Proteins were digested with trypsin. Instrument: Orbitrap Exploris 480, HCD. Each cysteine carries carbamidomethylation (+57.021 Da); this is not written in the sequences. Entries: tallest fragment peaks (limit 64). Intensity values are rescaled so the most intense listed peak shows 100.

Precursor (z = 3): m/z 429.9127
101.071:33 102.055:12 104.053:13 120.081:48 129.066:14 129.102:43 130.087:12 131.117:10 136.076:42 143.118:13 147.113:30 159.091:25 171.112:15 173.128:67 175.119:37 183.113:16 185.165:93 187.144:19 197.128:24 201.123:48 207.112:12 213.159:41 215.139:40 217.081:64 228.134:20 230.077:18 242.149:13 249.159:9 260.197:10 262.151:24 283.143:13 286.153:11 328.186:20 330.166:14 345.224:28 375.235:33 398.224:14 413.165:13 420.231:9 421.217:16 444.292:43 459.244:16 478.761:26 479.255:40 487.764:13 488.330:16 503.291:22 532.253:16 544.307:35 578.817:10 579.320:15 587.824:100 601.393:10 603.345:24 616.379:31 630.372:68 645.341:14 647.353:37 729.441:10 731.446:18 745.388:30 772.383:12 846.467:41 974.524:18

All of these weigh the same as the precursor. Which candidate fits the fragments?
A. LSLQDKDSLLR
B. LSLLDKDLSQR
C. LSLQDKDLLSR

Best fit: C
Matched b and y fragment ions: 9 for A, 7 for B and 11 for C.

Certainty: 95%
Identified fragments: 175.12 y1; 262.15 y2; 375.24 y3; 603.35 y5; 731.45 y6; 846.47 y7; 974.52 y8; 487.76 y8++; 544.31 y9++; 587.82 y10++; 201.12 b2; 478.76 y8-H2O++; 479.26 y8-NH3++; 578.82 y10-H2O++; 183.11 b2-H2O; 173.13 a2; 101.07 immonium Q